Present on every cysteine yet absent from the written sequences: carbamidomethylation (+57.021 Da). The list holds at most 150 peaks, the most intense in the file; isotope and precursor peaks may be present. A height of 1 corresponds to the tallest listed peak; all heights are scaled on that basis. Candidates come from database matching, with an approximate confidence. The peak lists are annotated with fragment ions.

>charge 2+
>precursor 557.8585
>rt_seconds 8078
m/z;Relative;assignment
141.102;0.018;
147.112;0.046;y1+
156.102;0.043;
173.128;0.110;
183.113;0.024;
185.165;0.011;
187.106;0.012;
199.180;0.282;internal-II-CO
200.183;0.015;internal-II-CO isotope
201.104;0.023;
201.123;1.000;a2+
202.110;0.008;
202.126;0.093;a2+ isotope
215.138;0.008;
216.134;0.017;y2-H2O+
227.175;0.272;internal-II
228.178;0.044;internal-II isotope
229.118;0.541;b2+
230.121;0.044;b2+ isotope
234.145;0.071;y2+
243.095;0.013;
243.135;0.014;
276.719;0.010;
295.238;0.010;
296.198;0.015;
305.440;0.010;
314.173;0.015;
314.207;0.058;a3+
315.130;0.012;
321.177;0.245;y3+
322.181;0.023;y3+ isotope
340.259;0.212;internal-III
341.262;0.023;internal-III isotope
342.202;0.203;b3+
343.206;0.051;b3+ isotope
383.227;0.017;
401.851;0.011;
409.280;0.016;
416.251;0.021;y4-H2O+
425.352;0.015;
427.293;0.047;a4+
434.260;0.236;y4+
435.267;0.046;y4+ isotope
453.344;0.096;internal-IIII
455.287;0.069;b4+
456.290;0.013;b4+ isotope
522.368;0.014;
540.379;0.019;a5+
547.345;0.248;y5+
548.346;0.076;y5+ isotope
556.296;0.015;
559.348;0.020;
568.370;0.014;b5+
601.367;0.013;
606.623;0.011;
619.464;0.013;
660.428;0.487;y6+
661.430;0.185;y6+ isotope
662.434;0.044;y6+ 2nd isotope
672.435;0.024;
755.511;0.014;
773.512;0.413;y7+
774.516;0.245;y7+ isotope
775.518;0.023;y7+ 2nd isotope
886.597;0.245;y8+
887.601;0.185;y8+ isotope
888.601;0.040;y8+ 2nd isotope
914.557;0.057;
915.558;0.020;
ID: DIIIIILSSK
How sure: 0.99
Mods: none
Molecular formula: C52H95N11O15
Mass error: +1.4 ppm
Explained intensity: 91%
Cleavages seen: 8 of 9
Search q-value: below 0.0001
Residues whose order the peaks leave open: D1-I2

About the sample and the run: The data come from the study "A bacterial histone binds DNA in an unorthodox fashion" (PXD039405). Sample conditions: organism: Bdellovibrio bacteriovorus; material: cells; extract: whole cell extract; method: Q Exactive, HCD, 120 min gradient. Peptides were produced with trypsin as the protease. MS/MS fragmentation: HCD.